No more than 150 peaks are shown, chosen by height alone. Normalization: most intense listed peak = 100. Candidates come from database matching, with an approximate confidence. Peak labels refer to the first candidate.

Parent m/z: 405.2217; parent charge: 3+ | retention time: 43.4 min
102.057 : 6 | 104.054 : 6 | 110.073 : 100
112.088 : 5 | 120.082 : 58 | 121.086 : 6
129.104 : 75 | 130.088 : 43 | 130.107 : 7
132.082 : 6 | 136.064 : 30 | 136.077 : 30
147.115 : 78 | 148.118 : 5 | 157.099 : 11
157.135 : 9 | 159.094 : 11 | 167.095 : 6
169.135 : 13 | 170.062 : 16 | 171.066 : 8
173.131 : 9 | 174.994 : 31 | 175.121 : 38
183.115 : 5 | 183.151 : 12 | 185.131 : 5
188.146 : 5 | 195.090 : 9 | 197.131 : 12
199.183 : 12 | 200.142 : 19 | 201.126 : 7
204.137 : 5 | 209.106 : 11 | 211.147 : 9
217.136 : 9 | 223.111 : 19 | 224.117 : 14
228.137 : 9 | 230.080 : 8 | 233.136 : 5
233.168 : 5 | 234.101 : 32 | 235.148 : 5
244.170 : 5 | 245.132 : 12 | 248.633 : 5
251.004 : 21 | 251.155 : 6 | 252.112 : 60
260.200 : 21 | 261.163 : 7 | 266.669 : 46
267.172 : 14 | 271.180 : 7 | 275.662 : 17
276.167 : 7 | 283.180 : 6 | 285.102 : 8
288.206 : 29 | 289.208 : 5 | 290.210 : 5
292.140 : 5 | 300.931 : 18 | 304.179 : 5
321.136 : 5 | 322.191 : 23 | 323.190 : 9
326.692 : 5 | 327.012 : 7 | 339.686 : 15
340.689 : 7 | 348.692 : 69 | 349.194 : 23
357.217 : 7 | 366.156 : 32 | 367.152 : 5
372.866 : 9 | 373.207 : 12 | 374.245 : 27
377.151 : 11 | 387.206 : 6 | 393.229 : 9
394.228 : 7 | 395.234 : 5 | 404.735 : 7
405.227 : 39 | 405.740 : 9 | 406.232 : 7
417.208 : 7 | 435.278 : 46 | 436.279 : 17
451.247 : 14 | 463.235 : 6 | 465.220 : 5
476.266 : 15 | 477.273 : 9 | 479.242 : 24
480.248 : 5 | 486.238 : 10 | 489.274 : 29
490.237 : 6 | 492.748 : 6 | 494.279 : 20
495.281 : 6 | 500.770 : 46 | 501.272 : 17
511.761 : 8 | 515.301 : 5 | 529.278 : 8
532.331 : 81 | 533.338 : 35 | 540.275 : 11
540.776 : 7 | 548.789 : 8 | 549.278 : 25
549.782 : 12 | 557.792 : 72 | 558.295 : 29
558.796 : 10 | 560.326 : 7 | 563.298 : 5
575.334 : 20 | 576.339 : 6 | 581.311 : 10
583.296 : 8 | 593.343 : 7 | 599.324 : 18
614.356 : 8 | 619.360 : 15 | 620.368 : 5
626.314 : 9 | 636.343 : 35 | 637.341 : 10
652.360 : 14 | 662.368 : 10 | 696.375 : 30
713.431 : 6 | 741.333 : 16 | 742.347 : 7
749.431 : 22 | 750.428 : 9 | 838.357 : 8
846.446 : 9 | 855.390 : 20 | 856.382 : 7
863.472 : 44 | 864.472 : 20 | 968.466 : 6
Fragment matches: imm H at 110.073 | imm F at 120.082 | imm F iso1 at 121.086 | a2 at 129.104 | y1-NH3 at 130.088 | a2 iso1 at 130.107 | y1 at 147.115 | y1 iso1 at 148.118 | b2 at 157.099 | internal GGH at 252.112 | y2 at 260.200 | y3-NH3 at 357.217 | internal GGHN at 366.156 | y3 at 374.245 | internal FDN at 377.151 | y4 at 489.274 | internal NLFD at 490.237 | y8++ at 500.770 | y8++ iso1 at 501.272 | y9++ at 529.278 | y10-H2O++ at 548.789 | y10-NH3++ at 549.278 | y10-NH3++ iso1 at 549.782 | y10++ at 557.792 | y10++ iso1 at 558.295 | y10++ iso2 at 558.796 | y5 at 636.343 | y5 iso1 at 637.341 | y6 at 749.431 | y6 iso1 at 750.428 | y7-NH3 at 846.446 | y7 at 863.472 | y7 iso1 at 864.472
Candidates: {"VGGHNLFDNLK": 0.99}
Modified residues: none
Formula: C54H84N16O16
Calculated mass: 1212.6251 Da
Explained intensity: 38%
Bonds covered: 10 of 10
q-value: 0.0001

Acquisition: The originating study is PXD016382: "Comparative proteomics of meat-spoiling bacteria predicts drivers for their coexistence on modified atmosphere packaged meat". Sample details: material: bacterial cells; medium: meat simulation medium; time: exponential growth phase. Cleaved with trypsin. Run on Q Exactive HF-X, fragmented with HCD.